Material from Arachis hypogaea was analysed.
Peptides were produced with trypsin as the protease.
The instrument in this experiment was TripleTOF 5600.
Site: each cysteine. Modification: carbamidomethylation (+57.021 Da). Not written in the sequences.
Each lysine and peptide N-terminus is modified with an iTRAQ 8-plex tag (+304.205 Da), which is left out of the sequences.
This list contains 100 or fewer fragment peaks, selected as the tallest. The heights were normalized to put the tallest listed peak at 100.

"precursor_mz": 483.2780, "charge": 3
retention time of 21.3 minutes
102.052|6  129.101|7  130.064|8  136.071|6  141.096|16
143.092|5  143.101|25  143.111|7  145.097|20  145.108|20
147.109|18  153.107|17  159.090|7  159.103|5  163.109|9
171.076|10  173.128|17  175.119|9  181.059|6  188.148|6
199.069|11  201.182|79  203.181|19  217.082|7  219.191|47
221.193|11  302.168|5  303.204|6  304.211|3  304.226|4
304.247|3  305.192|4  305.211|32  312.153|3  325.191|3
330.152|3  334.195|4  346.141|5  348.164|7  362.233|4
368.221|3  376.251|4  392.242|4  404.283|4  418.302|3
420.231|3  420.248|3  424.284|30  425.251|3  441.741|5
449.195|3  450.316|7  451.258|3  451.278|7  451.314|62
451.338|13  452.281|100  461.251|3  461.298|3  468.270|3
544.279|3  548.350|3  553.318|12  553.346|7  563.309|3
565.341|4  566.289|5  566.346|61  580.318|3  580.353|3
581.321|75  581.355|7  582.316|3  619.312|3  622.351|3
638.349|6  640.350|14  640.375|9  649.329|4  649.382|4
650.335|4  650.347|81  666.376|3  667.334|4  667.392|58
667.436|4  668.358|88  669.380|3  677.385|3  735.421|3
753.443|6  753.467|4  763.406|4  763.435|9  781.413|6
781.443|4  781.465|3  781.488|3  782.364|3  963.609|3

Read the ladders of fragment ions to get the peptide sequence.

A neutral mass of 1446.812 Da follows from the precursor at m/z 483.2780 with charge 3+.

From the C-terminus, the y series, with water plus one proton (19.018) as its origin:
y1 451.314: +432.296 = K(+304.21)
y2 566.346: +115.032 = D
y3 667.392: +101.046 = T
From: last y ion; to: whole peptide (MH+); difference: 780.43 = a stretch of undetermined residues

b ladder as read from the N-terminus, with a proton (1.007) as the base:
b1 452.281: +451.274 = F with the terminal +304.21
b2 581.321: +129.040 = E
b3 668.358: +87.037 = S
b4 781.443: +113.085 = L/I
Difference between MH+ less water and the last b ion: 648.37 = a stretch of undetermined residues

Spectrum assigned to FESLTDK (calc. 1446.818 Da). These steps cannot tell L from I.

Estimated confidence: confident, 99%
Annotated peaks:
ion	m/z
internal-ES-H2O	199.069
internal-ES	217.082
internal-SLT	302.168
cleaved tag	305.211
y3-H2O++	325.191
y3++	334.195
a1+	424.284
y5-H2O++	425.251
y1+	451.314
b1+	452.281
a2+	553.318
b2-H2O+	563.309
y2+	566.346
b2+	581.321
a3+	640.350
y3-H2O+	649.382
b3-H2O+	650.347
y3+	667.392
b3+	668.358
a4+	753.443
b4-H2O+	763.435
b4+	781.443